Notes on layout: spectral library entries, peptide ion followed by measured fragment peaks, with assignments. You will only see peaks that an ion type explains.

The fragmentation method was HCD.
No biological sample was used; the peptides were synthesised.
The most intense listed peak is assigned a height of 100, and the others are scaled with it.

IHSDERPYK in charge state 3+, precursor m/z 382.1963
-----
110.071 / 13 = imm(H)
129.102 / 13 = y1-H2O
130.086 / 8 = y1-NH3
147.113 / 9 = y1
223.155 / 7 = a2
225.098 / 3 = HS internal
251.150 / 29 = b2
282.168 / 3 = y4 2+
337.684 / 17 = y5-H2O 2+
340.125 / 20 = HSD internal
344.501 / 66 = y8 3+
346.690 / 100 = y5 2+
376.193 / 6 = precursor-H2O 3+
407.228 / 5 = y3
435.199 / 4 = b4-H2O
447.719 / 55 = y7 2+
453.209 / 24 = b4
499.738 / 7 = b8 2+
507.243 / 20 = y8-H2O 2+
516.249 / 57 = y8 2+
546.266 / 7 = ERPY internal
692.371 / 6 = y5
807.397 / 4 = y6
894.431 / 7 = y7
-----
Match confidence: confident, 99%

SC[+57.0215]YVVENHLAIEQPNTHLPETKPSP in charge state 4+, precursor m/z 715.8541
-----
116.071 / 8 = y1
136.076 / 20 = imm(Y)
185.092 / 12 = y2-H2O
220.075 / 21 = a2
248.070 / 90 = b2
300.156 / 29 = y3
411.133 / 31 = b3
456.246 / 9 = PETK internal
510.203 / 12 = b4
529.296 / 7 = y5
659.341 / 18 = y12 2+
751.382 / 16 = y20 3+
755.394 / 48 = y7
784.405 / 59 = y21 3+
787.896 / 7 = y14 2+
788.392 / 7 = y14 2+ isotope
817.428 / 49 = y22 3+
868.484 / 8 = y8
871.788 / 100 = y23 3+
879.954 / 25 = y16 2+
936.504 / 11 = y17 2+
1317.671 / 7 = y12
-----
Match confidence: confident, 99%

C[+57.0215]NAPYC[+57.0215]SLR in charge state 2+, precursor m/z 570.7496
-----
133.043 / 7 = a1
175.119 / 5 = y1
258.054 / 8 = b2-NH3
275.081 / 43 = b2
288.204 / 2 = y2
318.122 / 5 = a3
328.107 / 3 = b3-H2O
329.091 / 5 = b3-NH3
346.118 / 63 = b3
375.236 / 6 = y3
398.196 / 12 = y6 2+
433.712 / 14 = y7 2+
535.265 / 8 = y4
561.741 / 26 = precursor-H2O 2+
562.238 / 51 = precursor-NH3 2+
589.210 / 2 = b5-NH3
606.234 / 2 = b5
698.329 / 7 = y5
795.381 / 100 = y6
866.419 / 39 = y7
980.458 / 3 = y8
-----
Match confidence: confident, 99%

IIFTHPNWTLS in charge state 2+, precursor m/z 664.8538
-----
187.144 / 12 = TL-CO internal
199.180 / 100 = a2
201.124 / 7 = y2-H2O
215.139 / 17 = TL internal
219.134 / 46 = y2
227.175 / 54 = b2
505.265 / 9 = b8 2+
546.785 / 36 = b9-H2O 2+
555.789 / 18 = b9 2+
594.335 / 8 = b5-H2O
612.348 / 26 = b5
655.847 / 7 = precursor-H2O 2+
717.357 / 14 = y6
823.447 / 13 = b7
955.465 / 9 = y8
981.524 / 26 = a8
1009.526 / 36 = b8
1082.578 / 7 = a9
1084.518 / 9 = y9-H2O
1092.562 / 98 = b9-H2O
1102.532 / 80 = y9
1110.572 / 92 = b9
1215.617 / 8 = y10
-----
Match confidence: confident, 99%